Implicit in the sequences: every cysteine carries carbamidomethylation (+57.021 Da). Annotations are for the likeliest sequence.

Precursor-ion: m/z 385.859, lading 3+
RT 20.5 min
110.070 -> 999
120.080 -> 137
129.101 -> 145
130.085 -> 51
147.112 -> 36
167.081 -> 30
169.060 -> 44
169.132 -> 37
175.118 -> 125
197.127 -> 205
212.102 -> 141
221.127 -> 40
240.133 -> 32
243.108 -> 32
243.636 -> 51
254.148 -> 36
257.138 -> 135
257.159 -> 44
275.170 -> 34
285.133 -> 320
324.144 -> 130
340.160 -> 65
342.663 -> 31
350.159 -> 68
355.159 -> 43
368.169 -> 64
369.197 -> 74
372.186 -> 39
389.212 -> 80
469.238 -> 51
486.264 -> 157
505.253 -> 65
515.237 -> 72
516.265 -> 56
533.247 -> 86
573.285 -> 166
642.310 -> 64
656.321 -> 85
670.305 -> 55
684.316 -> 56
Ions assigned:
Imm-H: 110.07
Imm-F: 120.08
y1-18: 129.10
y1-17: 130.09
y1: 147.11
int PN: 212.10
int NQ: 243.11
y4^2+: 243.64
a2: 257.14
y2-18: 257.16
y2: 275.17
b2: 285.13
int PNQ: 340.16
b3-18: 368.17
y3-17: 372.19
y3: 389.21
y4-17: 469.24
y4: 486.26
a4: 505.25
b4-18: 515.24
b4: 533.25
a5: 642.31
b5: 670.31
Candidate peptides:
* HFTFHPNQK [99%]
Chemical formula: C54H74N16O13 | Monoisotopic mass: 1154.5621 Da | Explained intensity: 70% | Cleavages seen: 6 of 8 | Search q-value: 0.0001 | Measured neutral mass: 1154.555 Da

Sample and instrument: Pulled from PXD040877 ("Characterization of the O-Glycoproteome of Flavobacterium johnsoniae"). The sample comes from Flavobacterium johnsoniae UW101. Sample details: strain: UW101; material: soluble fraction; extract: SDS-PAGE gel bands, trypsin digest. enzyme=trypsin. Instrument for these spectra: Orbitrap Fusion Lumos.